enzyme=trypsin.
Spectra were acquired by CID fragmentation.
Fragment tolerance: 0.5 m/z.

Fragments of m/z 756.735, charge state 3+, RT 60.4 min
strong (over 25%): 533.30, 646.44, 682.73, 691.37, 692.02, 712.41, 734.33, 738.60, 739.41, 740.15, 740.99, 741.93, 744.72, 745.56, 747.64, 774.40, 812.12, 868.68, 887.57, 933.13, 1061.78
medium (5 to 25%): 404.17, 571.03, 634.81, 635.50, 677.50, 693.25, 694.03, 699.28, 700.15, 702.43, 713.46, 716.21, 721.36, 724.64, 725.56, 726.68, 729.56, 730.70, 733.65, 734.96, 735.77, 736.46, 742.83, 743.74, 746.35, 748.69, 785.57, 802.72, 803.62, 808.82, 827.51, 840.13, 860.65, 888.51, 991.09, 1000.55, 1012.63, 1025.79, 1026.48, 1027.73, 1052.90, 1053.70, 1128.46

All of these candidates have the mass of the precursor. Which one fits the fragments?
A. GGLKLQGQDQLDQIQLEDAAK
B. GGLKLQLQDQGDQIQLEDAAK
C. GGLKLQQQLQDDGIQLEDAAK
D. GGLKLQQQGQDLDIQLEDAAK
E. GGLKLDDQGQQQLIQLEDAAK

GGLKLDDQGQQQLIQLEDAAK (E). A count of matched b and y ions gives 13 for A, 13 for B, 13 for C, 13 for D and 22 for E.

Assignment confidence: very high
Peak labels:
404.17	y4
533.30	y5
571.03	b11++
634.81	b12++
646.44	y6
691.37	b13++
699.28	b7
721.36	y13++
774.40	y7
785.57	y14++
812.12	b15++
827.51	b8
868.68	b16++
887.57	y8
888.51	y8 isotope
933.13	b17++
1000.55	y9
1012.63	b10
1061.78	b20++